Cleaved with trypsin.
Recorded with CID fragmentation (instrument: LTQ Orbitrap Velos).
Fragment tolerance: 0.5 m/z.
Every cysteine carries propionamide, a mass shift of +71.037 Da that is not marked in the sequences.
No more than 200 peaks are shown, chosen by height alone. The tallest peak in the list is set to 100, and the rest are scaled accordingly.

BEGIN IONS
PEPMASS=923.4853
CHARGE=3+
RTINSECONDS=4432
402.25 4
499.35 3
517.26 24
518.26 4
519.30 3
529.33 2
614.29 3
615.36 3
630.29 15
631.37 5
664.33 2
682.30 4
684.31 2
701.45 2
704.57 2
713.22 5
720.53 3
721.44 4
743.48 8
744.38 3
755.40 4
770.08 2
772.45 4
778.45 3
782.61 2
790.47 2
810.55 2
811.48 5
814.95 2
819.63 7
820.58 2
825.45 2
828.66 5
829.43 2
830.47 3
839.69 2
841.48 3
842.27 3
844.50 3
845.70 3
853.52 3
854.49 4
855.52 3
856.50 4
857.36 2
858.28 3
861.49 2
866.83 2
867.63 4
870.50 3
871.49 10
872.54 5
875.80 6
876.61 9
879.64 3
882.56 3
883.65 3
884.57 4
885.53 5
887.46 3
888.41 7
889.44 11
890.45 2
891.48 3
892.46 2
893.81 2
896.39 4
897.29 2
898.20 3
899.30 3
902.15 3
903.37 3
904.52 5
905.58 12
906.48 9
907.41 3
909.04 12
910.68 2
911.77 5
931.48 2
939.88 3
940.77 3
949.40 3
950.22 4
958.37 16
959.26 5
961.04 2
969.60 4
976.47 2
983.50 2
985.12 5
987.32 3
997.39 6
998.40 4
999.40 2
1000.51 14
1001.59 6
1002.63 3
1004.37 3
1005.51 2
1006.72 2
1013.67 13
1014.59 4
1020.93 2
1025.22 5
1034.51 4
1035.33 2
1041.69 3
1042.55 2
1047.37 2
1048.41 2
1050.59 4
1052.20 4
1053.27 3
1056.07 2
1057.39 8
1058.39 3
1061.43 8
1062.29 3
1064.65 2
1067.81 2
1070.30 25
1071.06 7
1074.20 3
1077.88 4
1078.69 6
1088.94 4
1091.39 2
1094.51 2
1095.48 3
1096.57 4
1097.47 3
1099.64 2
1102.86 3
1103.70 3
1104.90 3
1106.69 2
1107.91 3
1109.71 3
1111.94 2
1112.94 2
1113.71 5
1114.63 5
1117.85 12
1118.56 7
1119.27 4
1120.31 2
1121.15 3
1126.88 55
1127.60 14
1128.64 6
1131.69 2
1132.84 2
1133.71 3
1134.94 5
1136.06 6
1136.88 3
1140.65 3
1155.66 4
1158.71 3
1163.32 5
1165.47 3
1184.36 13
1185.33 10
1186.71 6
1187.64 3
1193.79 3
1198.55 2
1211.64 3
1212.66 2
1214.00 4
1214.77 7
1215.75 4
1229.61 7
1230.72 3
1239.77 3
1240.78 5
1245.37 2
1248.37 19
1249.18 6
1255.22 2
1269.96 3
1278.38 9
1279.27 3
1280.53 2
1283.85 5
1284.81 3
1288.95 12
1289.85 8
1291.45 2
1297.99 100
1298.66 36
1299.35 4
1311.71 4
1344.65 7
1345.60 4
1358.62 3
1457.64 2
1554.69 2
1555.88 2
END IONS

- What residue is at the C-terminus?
  It is arginine (R).

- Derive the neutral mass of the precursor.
  The value is 2767.434 Da, the product of (m/z − 1.00728) and 3.

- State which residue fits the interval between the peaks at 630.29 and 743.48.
  The observed gap, 113.19, agrees with the residue mass of leucine or isoleucine (L/I), 113.08.

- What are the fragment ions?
  y3 +QVR (402.25), y4 +D (517.26), y5 +L (630.29), y6 +I (743.48), y7 +Q (871.49), y8 +E (1000.51), y23^2 (1278.38), b6 (614.29), b10 (1057.39), b12 +GD (1229.61), b13 +D (1344.65), b19^2 (1013.67), b20^2 +I (1070.30), b21^2 +L (1126.88), b22^2 +D (1184.36), b23^2 +Q (1248.37), b24^2 +V (1297.99), b20-H2O^2 or b20-NH3^2 (1061.43), b24-H2O^2 or b24-NH3^2 (1288.95), y4+i (518.26), y5+i (631.37), y6+i (744.38), y7+i (872.54), y8+i (1001.59), b10+i (1058.39), b12+i (1230.72), b13+i (1345.60)

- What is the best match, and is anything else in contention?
  NVETGLSVKEGDDPLTIEQILDQVR
How sure: 99%

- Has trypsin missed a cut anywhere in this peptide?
  1 altogether: after K9.

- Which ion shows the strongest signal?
  m/z 1297.99 is b24^2: the first 24 residues (NVETGLSVKEGDDPLTIEQILDQV), charge 2+.

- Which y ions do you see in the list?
  y3, y4, y5, y6, y7, y8 and y23.

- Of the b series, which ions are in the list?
  b6, b10, b12, b13, b19, b20, b21, b22, b23 and b24.